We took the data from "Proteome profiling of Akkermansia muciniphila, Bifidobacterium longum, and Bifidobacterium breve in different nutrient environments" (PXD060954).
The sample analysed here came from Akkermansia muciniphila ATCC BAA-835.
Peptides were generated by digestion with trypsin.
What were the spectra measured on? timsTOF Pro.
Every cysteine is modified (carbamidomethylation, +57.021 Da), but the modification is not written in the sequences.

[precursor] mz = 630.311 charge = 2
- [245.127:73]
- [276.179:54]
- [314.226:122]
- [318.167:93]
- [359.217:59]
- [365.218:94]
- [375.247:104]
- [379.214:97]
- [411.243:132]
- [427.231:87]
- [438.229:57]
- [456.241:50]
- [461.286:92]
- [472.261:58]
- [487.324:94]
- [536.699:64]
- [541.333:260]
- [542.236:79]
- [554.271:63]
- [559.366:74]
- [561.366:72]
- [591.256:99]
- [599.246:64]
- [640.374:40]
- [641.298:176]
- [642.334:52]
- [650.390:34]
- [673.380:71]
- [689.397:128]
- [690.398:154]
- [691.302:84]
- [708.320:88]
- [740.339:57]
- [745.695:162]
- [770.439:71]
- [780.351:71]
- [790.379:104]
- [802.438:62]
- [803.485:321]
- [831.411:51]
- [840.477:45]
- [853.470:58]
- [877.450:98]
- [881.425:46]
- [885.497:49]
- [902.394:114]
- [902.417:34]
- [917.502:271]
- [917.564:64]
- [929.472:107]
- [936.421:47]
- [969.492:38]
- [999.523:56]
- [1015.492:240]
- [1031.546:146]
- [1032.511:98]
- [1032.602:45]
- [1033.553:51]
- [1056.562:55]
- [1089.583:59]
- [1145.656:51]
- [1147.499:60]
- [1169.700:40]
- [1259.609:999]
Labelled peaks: y3+ +GFR (379.214) | y5+ +FD (641.298) | y7+ +NF (902.417) | y8+ +I (1015.492) | b2+ +PF (245.127) | b4+ +IN (472.261) | b7+ +FFD (881.425)
Hits:
* PFINFFDGFR	more likely than not, 65%